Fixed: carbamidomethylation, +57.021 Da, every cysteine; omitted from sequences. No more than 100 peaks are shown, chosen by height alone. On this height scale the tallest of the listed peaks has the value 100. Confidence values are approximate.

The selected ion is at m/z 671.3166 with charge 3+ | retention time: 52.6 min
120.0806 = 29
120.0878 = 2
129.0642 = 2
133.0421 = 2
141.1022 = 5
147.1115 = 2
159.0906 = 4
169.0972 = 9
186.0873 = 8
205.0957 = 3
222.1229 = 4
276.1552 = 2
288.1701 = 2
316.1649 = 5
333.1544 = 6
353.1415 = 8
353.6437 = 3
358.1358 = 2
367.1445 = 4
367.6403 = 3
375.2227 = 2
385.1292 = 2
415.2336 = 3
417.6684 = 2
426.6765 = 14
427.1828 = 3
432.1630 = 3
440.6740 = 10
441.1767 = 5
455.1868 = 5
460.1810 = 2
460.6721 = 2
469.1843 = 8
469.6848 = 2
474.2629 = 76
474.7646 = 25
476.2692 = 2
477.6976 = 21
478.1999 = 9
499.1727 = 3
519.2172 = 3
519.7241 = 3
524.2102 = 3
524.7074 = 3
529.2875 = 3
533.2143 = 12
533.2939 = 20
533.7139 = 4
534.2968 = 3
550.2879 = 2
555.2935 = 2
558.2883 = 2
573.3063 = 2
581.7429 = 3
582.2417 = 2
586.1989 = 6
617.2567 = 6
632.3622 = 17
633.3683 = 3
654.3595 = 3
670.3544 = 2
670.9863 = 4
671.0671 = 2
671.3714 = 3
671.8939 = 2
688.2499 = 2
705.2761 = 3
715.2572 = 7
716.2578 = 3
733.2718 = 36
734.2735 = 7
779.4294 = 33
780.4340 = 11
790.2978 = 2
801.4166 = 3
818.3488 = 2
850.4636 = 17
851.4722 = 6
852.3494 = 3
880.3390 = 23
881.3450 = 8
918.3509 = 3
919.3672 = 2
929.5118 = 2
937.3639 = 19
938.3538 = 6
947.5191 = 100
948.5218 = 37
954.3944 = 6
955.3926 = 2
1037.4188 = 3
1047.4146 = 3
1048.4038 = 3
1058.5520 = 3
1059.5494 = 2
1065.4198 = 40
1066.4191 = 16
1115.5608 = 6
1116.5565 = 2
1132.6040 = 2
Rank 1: CSHNSFFGQPAFVGTVEK (confidence 0.99)
PTMs: only the fixed ones | Chemical formula: C90H130N24O27S | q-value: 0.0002 | Measured neutral mass: 2010.928 Da | Residues the ladder does not order: C1-H3
Explained peaks: 147.11 is y1 +K, 276.16 is y2 +E, 375.22 is y3 +V, 476.27 is y4 +T, 533.29 is y5 +G, 632.36 is y6 +V, 779.43 is y7 +F, 850.46 is y8 +A, 947.52 is y9 +P, 474.26 is y9++, 1132.60 is y11 +GQ, 385.13 is b3 +CSH, 499.17 is b4 +N, 586.20 is b5 +S, 733.27 is b6 +F, 367.14 is b6++, 880.34 is b7 +F, 440.67 is b7++, 937.36 is b8 +G, 469.18 is b8++, 1065.42 is b9 +Q, 533.21 is b9++, 581.74 is b10++ +P, 617.26 is b11++ +A, 929.51 is y9-H2O, 1058.55 is y10-NH3, 529.29 is y10-H2O++, 1115.56 is y11-NH3, 558.29 is y11-NH3++, 715.26 is b6-H2O, 358.14 is b6-H2O++, 432.16 is b7-NH3++, 460.18 is b8-H2O++, 460.67 is b8-NH3++, 1047.41 is b9-H2O, 1048.40 is b9-NH3, 524.21 is b9-H2O++, 524.71 is b9-NH3++, 133.04 is a1, 705.28 is a6, 852.35 is a7, 1037.42 is a9, 141.10 is internal PA-CO, 169.10 is internal PA, 186.09 is internal GQ, 205.10 is internal FG, 316.16 is internal PAF, 333.15 is internal FGQ, 415.23 is internal PAFV, 573.31 is internal PAFVGT, 120.08 is imm(F), 441.18 is b7++ M+1, 469.68 is b8++ M+1, 474.76 is y9++ M+1, 533.71 is b9++ M+1, 534.30 is y5 M+1, 582.24 is b10++ M+1, 633.37 is y6 M+1, 716.26 is b6-H2O M+1, 734.27 is b6 M+1, 780.43 is y7 M+1, 851.47 is y8 M+1, 881.35 is b7 M+1, 948.52 is y9 M+1, 1059.55 is y10-NH3 M+1, 1066.42 is b9 M+1, 1116.56 is y11-NH3 M+1

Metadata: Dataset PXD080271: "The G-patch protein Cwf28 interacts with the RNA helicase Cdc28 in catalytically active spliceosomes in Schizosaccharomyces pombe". Sample organism: Schizosaccharomyces pombe. Sample conditions: strain: h- cwf28-TAP::KanMX4; genotype: Cwf28 C-terminally TAP-tagged; material: tandem affinity purification eluate from cells; treatment: bait: Cwf28-TAP; medium: YE + 5S, 32 °C; extract: tandem affinity purification, tryptic digest. Digestion was done with trypsin. Instrument used: LTQ Orbitrap Elite. Fragmentation used: HCD.